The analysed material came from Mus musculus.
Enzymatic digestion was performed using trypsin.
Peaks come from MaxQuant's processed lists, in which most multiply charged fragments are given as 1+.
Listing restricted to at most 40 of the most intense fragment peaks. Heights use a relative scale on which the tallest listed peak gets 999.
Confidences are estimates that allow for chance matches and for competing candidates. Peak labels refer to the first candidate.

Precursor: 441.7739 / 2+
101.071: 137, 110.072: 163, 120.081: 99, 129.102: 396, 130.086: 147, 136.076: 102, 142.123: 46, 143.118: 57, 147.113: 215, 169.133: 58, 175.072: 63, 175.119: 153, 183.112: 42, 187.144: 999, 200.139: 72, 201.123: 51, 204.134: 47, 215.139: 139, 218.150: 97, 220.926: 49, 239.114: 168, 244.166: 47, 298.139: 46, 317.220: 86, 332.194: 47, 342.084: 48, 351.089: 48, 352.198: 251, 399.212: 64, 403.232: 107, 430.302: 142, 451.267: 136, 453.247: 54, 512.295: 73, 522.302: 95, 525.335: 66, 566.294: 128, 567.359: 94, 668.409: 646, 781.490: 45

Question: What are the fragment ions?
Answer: Imm-H 110.072, y1-18 129.102, y1-17 130.086, y1 147.113, a2 187.144, y2-18 200.139, y2-17 201.123, b2 215.139, y2 218.150, int TH 239.114, y3 317.220, int ITH 352.198, y4 430.302, int THIV 451.267, b4 453.247, y5 567.359, y6 668.409, y7 781.490

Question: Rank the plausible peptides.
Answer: TITHIVAK
Conf.: very high, 99%
Could also be: none found

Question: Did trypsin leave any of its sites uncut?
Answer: It has none.

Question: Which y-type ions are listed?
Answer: y1, y2, y3, y4, y5, y6 and y7.